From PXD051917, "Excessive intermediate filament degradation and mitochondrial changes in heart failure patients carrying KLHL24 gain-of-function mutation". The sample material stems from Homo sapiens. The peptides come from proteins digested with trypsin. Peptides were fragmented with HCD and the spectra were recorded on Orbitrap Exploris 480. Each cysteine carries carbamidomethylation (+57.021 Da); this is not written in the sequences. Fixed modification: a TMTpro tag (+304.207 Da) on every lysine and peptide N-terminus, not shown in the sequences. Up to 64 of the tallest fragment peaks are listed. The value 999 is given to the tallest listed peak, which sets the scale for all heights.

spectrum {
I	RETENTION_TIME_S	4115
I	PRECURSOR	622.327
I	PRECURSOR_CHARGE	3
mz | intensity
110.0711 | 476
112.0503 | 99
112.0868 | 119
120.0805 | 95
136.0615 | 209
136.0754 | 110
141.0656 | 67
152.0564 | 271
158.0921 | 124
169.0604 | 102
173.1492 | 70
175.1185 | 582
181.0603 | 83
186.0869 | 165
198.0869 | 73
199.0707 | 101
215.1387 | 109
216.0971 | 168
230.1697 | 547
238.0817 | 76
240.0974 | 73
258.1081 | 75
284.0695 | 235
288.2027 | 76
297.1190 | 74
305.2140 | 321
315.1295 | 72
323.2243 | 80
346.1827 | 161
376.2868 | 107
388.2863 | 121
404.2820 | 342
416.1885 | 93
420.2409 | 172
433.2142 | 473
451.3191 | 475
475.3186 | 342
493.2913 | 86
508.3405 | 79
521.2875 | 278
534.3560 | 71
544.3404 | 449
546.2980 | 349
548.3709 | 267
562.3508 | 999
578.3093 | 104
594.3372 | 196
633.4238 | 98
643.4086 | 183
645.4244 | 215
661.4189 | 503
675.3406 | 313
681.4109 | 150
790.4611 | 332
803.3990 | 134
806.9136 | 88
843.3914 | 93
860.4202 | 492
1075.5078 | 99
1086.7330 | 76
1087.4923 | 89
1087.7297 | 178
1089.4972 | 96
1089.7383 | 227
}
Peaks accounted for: 175.12 (y1+ +R) | 346.18 (y3+ +GN) | 433.21 (y4+ +S) | 546.30 (y5+ +I) | 675.34 (y6+ +E) | 803.40 (y7+ +Q) | 860.42 (y8+ +G) | 1075.51 (y10+ +SQ) | 404.28 (b1+ +V) | 475.32 (b2+ +A) | 562.35 (b3+ +S) | 661.42 (b4+ +V) | 790.46 (b5+ +E) | 158.09 (y1-NH3+) | 416.19 (y4-NH3+) | 843.39 (y8-NH3+) | 544.34 (b3-H2O+) | 643.41 (b4-H2O+) | 376.29 (a1+) | 534.36 (a3+) | 633.42 (a4+) | 186.09 (QG internal) | 198.09 (SQ-H2O internal) | 216.10 (SQ internal) | 240.10 (QE-H2O internal) | 258.11 (QE internal) | 297.12 (GQE-H2O internal) | 315.13 (GQE internal) | 112.09 (imm R-NH3) | 305.21 (cleaved tag)
Peptide candidates:
* VASVESQGQEISGNR	99%
Calculated mass: 1863.9611 Da | Explained intensity: 57% | Bonds covered: 12 of 14 | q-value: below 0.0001 | Protein's organism: Homo sapiens | Residues whose order the peaks leave open: S6-Q7, G13-N14